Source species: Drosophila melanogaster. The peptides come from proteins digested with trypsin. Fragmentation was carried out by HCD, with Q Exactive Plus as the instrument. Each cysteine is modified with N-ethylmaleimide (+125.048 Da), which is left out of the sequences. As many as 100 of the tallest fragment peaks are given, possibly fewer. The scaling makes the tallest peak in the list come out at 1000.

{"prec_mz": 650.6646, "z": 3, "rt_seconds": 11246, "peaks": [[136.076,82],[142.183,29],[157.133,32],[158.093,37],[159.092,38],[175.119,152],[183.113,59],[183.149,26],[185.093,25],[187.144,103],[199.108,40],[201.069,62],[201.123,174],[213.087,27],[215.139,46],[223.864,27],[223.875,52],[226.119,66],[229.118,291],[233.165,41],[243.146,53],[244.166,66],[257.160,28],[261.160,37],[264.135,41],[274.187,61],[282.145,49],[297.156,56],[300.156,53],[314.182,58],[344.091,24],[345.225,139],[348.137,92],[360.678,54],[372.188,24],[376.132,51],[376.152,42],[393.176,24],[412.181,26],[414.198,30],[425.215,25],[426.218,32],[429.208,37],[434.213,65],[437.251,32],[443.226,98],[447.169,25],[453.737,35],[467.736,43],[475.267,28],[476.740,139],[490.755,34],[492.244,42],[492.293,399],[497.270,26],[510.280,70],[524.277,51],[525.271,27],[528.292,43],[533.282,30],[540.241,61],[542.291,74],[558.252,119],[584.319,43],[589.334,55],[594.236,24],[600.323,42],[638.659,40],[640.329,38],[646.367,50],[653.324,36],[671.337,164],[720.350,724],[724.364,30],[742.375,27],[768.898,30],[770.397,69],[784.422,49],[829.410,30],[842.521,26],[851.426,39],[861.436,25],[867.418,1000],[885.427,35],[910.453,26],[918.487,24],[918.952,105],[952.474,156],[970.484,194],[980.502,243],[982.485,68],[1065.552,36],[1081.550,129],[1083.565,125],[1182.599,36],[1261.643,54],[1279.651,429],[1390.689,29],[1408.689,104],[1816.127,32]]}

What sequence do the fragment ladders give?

Precursor neutral mass is 1948.972 Da (m/z 650.6646, charge state 3+).

y ladder (C-terminus first), start = water + proton (19.018):
y1 175.119: +156.101 = R
y2 274.187: +99.068 = V
y3 345.225: +71.038 = A
y4 492.293: +147.068 = F
y5 720.350: +228.057 = C(+125.05)
y6 867.418: +147.068 = F
y7 980.502: +113.084 = L/I
y8 1081.550: +101.048 = T
y9 1182.599: +101.049 = T
y10 1279.651: +97.052 = P
y11 1408.689: +129.038 = E
End of the y ladder to MH+: 541.29 = a gap of unknown composition

In the b series, reading runs from the N-terminus and begins at a proton (1.007):
b2 229.118: +228.111 = a gap that fits D + L/I, or E + V, or M + P (order open)
b3 300.156: +71.038 = A
b4 414.198: +114.042 = N
b5 542.291: +128.093 = K
b6 671.337: +129.046 = E
b? 970.484: +299.147 = a gap that fits L/I + W (order open)
b? 1083.565: +113.081 = L/I

Putting the steps together: (228.111 Da)ANKEPTTLFCFAVR. This is not a full sequence. Read L as L or I.

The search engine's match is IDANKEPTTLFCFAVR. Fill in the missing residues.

228.111 Da is ID, whose residues add up to 228.111.
The whole peptide comes to 1948.972 Da, against 1948.972 measured.

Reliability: very strong, 99%
Annotated peaks: 867.42 (y6), 720.35 (y5), 1279.65 (y10), 492.29 (y4), 229.12 (b2), 980.50 (y7), 970.48 (b9), 201.12 (a2), 671.34 (b6), 952.47 (b9-H2O), 175.12 (y1), 345.23 (y3), 476.74 (b9-H2O 2+), 1081.55 (y8), 1083.57 (b10), 918.95 (y15 2+), 1408.69 (y11), 187.14 (int(TL-CO)), 443.23 (int(ANKE)), 348.14 (int(FC-CO)), 542.29 (b5), 434.21 (y6 2+), 274.19 (y2), 314.18 (int(ANK)), 360.68 (y5 2+), 1261.64 (y10-H2O), 243.15 (int(NK)), 300.16 (b3), 524.28 (b5-H2O), 376.13 (int(FC)), 282.15 (b3-H2O), 215.14 (int(TL)), 233.17 (int(LF-CO)), 199.11 (int(PT)), 851.43 (b8-H2O), 640.33 (y10 2+), 158.09 (y1-NH3), 429.21 (int(DANK)), 261.16 (int(LF)), 1065.55 (b10-H2O), 1182.60 (y9), 653.32 (b6-H2O), 490.76 (y7 2+), 426.22 (b8-H2O 2+), 414.20 (b4), 533.28 (b10-H2O 2+), 768.90 (y12 2+), 1390.69 (y11-H2O), 257.16 (y2-NH3), 475.27 (y4-NH3), 525.27 (b5-NH3), 447.17 (int(CFA)), 861.44 (y14 2+), 594.24 (int(FCFA)), 372.19 (int(NKE))